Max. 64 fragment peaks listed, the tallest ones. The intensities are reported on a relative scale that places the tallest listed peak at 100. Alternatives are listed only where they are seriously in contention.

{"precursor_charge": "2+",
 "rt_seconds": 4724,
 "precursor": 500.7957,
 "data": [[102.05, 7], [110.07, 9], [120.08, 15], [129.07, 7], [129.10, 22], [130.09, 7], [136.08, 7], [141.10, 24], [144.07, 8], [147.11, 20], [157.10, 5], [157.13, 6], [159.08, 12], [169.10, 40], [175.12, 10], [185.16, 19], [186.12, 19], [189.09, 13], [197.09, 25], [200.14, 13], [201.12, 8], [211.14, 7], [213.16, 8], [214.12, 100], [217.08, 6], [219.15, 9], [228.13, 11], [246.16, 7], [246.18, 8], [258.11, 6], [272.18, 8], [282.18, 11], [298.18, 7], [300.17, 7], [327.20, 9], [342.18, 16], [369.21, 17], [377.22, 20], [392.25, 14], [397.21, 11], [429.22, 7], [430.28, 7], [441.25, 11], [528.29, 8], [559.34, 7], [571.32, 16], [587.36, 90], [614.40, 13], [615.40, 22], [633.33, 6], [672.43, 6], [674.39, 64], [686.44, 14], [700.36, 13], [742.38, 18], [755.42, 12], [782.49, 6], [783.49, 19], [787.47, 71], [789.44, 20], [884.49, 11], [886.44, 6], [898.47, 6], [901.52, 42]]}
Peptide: VNLSPIMVK
Estimated confidence: secure
Other possibilities: none in contention
Molecular formula: C45H81N11O12S | Theoretical neutral mass: 999.5787 Da | Observed mass: 999.577 Da | Residues the ladder does not order: P5-I6
Fragment annotation:
mz,ion
147.11,y1
246.18,y2
377.22,y3
587.36,y5
674.39,y6
787.47,y7
901.52,y8
214.12,b2
327.20,b3
129.10,y1-H2O
130.09,y1-NH3
884.49,y8-NH3
197.09,b2-NH3
397.21,b4-NH3
186.12,a2
200.14,internal NL-CO
201.12,internal LS
211.14,internal PI
228.13,internal NL
298.18,internal LSP
342.18,internal PIM
429.22,internal SPIM
441.25,internal PIMV

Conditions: Digested with trypsin. Note that the data were acquired on Orbitrap Exploris 480 with HCD fragmentation.